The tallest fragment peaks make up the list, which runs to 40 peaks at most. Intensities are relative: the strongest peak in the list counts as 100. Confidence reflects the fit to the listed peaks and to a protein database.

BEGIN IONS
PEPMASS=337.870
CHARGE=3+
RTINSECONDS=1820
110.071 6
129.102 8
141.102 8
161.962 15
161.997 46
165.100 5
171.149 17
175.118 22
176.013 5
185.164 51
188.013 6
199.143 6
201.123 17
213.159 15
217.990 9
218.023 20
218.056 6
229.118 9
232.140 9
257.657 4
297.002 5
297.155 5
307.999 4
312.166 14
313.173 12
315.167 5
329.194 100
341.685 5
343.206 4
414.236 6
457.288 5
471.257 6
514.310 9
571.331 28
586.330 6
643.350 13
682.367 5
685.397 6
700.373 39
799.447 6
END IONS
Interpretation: IVVEK(+114.04)PGR (confident)
Mods: a diglycine remnant of ubiquitin on K5 | Theoretical neutral mass: 1010.5873 Da | Cleavages seen: 6 of 7 | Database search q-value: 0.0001 | Organism: Mus musculus | Neutral mass: 1010.588 Da
Fragment matches: y3 (329.194) | a2 (185.164) | y5 (700.373) | y4 (571.331) | y1 (175.118) | int(VE-CO) (201.123) | int(VV-CO) (171.149) | b2 (213.159) | y3-NH3 (312.166) | y2 (232.140) | int(VE) (229.118) | y6 (799.447) | int(VV) (199.143) | int(VEK(+114.04)) (471.257) | y5-H2O++ (341.685) | y5-H2O (682.367) | y3++ (165.100)

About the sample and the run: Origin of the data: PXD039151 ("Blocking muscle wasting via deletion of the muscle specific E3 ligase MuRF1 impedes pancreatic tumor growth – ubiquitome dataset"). The specimen is from Mus musculus. Proteolysis was carried out with trypsin. Run on Orbitrap Fusion Lumos, fragmented with HCD.